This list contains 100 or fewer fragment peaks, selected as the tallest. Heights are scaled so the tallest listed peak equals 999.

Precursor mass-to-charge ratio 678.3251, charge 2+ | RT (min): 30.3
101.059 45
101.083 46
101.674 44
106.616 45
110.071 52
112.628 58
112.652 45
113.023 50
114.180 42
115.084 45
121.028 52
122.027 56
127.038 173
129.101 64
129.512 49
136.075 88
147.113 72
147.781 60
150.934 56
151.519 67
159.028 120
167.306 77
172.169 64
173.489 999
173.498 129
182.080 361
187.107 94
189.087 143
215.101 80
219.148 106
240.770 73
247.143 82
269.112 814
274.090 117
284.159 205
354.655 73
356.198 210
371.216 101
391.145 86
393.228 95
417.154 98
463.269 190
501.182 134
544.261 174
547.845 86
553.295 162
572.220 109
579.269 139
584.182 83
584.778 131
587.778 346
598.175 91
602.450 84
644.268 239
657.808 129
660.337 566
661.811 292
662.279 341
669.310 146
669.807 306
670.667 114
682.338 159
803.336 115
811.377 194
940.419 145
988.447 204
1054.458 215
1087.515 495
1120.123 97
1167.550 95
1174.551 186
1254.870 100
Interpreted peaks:
| m/z | ion |
|---|---|
| 182.08 | y1 |
| 269.11 | y2 |
| 553.30 | y5 |
| 682.34 | y6 |
| 811.38 | y7 |
| 940.42 | y8 |
| 1054.46 | y9 |
| 1167.55 | y10 |
| 189.09 | b2 |
| 803.34 | b7 |
| 988.45 | b9 |
| 1087.52 | b10 |
| 544.26 | b10²⁺ |
| 1174.55 | b11 |
| 587.78 | b11²⁺ |
| 284.16 | b3-H2O |
| 579.27 | b11-NH3²⁺ |
| 669.31 | precursor-H2O²⁺ |
| 669.81 | precursor-NH3²⁺ |
| 187.11 | internal VS |
| 136.08 | immonium Y |
Interpretation: TSLNEEEGKVSY
Assignment confidence: confident
Modified residues: none
Formula: C57H90N14O24
Calculated monoisotopic mass: 1354.6252 Da
Error: +7.7 ppm
Share of listed intensity explained: 43%
Cleavages seen: 9 of 11
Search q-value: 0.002
Peptide ends: one end was not made by the enzyme

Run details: Enzyme used for proteolysis: trypsin. Fragmentation: HCD; instrument: Orbitrap Fusion.